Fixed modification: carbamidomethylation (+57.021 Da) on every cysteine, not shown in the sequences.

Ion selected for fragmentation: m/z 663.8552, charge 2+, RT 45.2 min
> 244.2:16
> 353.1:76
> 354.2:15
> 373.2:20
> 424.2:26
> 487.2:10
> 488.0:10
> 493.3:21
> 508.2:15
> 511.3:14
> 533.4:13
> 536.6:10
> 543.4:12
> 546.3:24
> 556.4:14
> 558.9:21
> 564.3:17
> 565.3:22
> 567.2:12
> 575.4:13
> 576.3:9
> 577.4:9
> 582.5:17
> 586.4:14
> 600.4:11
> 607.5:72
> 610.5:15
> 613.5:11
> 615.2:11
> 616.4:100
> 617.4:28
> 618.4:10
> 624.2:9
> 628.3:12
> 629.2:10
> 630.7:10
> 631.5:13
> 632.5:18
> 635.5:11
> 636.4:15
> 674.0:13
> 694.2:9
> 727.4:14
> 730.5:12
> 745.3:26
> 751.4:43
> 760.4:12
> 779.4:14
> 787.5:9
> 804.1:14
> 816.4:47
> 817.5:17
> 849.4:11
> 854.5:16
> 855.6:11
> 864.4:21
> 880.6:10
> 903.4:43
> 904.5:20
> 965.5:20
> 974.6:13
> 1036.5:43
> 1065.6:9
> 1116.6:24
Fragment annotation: {"244.2": "y2 +PK", "616.4": "y5 +PFK", "745.3": "y6 +E", "373.2": "y6^2", "816.4": "y7 +A", "903.4": "y8 +S", "974.6": "y9 +A", "353.1": "b3 +(-17.03)-QLQ", "424.2": "b4 +A", "511.3": "b5 +S", "727.4": "y6-H2O", "493.3": "b5-H2O", "564.3": "b6-H2O", "694.2": "b7-NH3", "617.4": "y5 13C", "817.5": "y7 13C", "904.5": "y8 13C"}
Peptide call: (-17.03)-QLQASAEPFKPK
Conf.: near certain
Calculated mass: 1325.6980 Da
Precursor error: -1.6 ppm
Intensity explained: 40%
Cleavages seen: 6 of 11
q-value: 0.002
Source protein: CCR4-NOT transcription complex subunit 1 (TCDM_05609, V5BDS3)
Taxon: Trypanosoma cruzi
Neutral mass: 1325.696 Da

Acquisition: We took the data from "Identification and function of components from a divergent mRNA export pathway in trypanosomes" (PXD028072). Sample organism: Trypanosoma cruzi Dm28c. Enzyme: trypsin. Instrument = LTQ Orbitrap XL ETD. Fragment m/z values are accurate only to about 0.5.